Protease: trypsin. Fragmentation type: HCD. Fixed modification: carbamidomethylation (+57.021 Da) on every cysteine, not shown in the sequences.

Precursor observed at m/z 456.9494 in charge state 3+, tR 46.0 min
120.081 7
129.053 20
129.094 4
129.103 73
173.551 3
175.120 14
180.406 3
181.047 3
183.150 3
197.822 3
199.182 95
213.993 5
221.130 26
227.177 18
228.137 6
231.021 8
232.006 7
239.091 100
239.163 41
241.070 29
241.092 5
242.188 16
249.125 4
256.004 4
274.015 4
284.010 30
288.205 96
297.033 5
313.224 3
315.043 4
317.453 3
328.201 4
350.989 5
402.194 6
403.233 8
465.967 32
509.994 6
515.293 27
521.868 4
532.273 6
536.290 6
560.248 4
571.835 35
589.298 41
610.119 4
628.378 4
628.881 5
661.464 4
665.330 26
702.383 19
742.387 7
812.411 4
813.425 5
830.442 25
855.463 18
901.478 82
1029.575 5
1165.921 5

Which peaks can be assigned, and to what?
175.120: y1; 288.205: y2; 403.233: y3; 532.273: y4; 589.298: y5; 702.383: y6; 830.442: y7; 901.478: y8; 1029.575: y9; 515.293: y9²⁺; 571.835: y10²⁺; 628.378: y11²⁺; 227.177: b2; 199.182: a2; 242.188: IK internal; 313.224: IKA internal; 328.201: KAQ internal; 628.881: y11²⁺ iso1

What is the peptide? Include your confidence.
{"LIIKAQLGEDIR": 0.99}